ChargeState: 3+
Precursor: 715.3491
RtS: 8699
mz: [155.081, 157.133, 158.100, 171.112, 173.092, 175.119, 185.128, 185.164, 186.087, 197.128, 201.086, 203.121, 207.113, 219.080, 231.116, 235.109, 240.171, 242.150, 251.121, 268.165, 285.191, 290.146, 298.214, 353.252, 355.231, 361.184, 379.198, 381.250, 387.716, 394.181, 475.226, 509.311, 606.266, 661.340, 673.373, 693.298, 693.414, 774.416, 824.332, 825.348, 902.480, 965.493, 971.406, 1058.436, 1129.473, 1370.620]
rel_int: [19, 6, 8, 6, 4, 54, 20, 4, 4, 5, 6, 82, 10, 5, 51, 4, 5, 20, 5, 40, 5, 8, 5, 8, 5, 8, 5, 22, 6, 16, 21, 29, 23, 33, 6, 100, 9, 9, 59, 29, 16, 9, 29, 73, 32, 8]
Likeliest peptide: MVYPGLLQLASFMSMNADR 99%
Modifications: none
Molecular formula: C94H150N24O27S3
Bond coverage: 15 of 18
Source protein: Polyhydroxyalkanoate depolymerase, intracellular (phaZ, Q5LTW9)
Protein positions: 249-267
Protein's organism: Ruegeria pomeroyi
Neutral mass: 2143.025 Da
Order not fixed by the main ion series: M1-V2, P4-L6
Explained peaks: 175.119 y1; 290.146 y2; 361.184 y3; 475.226 y4; 606.266 y5; 693.298 y6; 824.332 y7; 971.406 y8; 1058.436 y9; 1129.473 y10; 1370.620 y12; 231.116 b2; 394.181 b3; 661.340 b6; 774.416 b7; 902.480 b8; 203.121 a2; 155.081 internal PG; 157.133 internal LA-CO; 171.112 internal GL; 185.128 internal LA; 186.087 internal NA; 207.113 internal SF-CO; 219.080 internal MS; 235.109 internal SF; 242.150 internal LQ; 268.165 internal PGL; 381.250 internal PGLL; 509.311 internal PGLLQ

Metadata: The study covers Alteromonas macleodii and Ruegeria pomeroyi DSS-3. The protein sample was treated with trypsin for digestion. Spectrometer: Orbitrap Fusion.